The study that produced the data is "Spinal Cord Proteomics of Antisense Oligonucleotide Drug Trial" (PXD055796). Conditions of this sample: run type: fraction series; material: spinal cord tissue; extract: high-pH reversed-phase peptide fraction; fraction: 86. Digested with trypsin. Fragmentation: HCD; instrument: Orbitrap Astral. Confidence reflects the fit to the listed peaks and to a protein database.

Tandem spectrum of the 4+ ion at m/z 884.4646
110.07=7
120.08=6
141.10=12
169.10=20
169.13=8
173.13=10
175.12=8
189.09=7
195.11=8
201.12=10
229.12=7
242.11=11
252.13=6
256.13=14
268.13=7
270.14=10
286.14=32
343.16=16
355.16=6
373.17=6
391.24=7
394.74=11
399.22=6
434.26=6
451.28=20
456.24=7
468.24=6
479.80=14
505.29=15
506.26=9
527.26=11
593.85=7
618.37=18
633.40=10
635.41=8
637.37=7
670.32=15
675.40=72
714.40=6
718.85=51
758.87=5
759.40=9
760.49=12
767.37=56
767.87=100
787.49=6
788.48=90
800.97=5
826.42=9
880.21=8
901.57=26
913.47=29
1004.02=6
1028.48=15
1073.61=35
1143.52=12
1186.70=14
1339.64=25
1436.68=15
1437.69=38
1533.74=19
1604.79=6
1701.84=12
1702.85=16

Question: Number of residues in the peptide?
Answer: It has 31 residues.

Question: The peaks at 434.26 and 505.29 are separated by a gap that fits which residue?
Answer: The gap is 71.03, which matches alanine (A), residue mass 71.04.

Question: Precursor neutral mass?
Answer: (m/z − 1.00728) × 4 = 3533.829 Da.

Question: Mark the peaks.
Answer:
y1 +R 175.12
y4 +QHS 527.26
y6 +WI 826.42
y7 +S 913.47
y8 +D 1028.48
y9 +D 1143.52
y11 +PV 1339.64
y11^2 670.32
y12 +P 1436.68
y12^2 718.85
y13 +P 1533.74
y13^2 767.37
y14 +A 1604.79
y15 +P 1701.84
b1 +(+304.21)-E 434.26
b2 +A 505.29
b3 +L 618.37
b4 +G 675.40
b5 +I 788.48
b6 +I 901.57
b8 +GD 1073.61
b9 +I 1186.70
y13-NH3^2 758.87
a5 760.49
prec-NH3^4 880.21
int PA-CO 141.10
int PA 169.10
int IS-CO 173.13
int ST 189.09
int PP 195.11
int IS 201.12
int DI 229.12
int TPA-H2O 252.13
int TPA 270.14
int IGD 286.14
int GDIS 373.17
int IIGD 399.22
int PPPVD 506.26
imm(H) 110.07
y13^2 13C 767.87
y15 13C 1702.85

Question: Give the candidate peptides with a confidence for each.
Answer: (+304.21)-EALGIIGDISTATVSTPAPPPVDDSWIQHSR
ID confidence: very high

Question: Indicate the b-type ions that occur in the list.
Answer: b1, b2, b3, b4, b5, b6, b8 and b9.